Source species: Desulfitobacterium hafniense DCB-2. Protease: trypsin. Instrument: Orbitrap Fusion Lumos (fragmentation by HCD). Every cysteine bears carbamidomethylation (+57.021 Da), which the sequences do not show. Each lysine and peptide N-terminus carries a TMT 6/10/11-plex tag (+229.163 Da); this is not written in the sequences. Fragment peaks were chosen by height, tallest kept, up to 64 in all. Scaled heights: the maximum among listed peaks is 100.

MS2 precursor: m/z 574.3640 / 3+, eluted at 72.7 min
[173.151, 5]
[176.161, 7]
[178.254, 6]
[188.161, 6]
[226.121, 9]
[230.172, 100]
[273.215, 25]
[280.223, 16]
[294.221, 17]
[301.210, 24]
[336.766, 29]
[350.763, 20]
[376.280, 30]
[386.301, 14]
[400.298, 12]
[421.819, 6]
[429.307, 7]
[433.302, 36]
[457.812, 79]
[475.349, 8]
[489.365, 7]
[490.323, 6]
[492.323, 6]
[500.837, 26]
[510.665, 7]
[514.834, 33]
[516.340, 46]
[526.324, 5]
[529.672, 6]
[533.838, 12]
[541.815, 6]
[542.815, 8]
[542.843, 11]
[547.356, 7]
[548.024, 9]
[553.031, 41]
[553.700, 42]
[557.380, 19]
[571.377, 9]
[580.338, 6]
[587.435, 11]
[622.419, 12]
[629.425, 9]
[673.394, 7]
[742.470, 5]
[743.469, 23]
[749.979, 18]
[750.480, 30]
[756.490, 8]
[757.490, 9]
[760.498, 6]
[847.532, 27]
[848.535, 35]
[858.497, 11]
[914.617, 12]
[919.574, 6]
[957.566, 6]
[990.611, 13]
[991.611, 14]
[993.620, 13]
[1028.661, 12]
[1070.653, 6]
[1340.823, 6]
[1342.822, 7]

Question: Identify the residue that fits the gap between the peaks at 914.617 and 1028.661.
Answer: The step is 114.044; asparagine (N) has residue mass 114.043 and matches it.

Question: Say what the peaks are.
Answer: 376.28 = y1, 433.30 = y2, 580.34 = y3, 587.44 = b1, 294.22 = b1^2, 350.76 = b2^2, 400.30 = b3^2, 914.62 = b4, 457.81 = b4^2, 1028.66 = b5, 514.83 = b5^2, 571.38 = b6^2, 516.34 = y3-64, 629.43 = y4-64, 743.47 = y5-64, 858.50 = y6-64, 957.57 = y7-64, 1070.65 = y8-64, 553.03 = parent-64^3, 230.17 = tag ion

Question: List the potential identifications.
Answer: KIVDNLM(ox)GK [confident, 99%]

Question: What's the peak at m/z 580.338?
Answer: Peak at m/z 580.338, assigned y3: the last 3 residues (MGK), charge 1+.

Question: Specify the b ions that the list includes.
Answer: b1, b2, b3, b4, b5 and b6.

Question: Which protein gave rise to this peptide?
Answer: CO-methylating acetyl-CoA synthase (Dhaf_2797, B8FXA2), residues 168 to 176.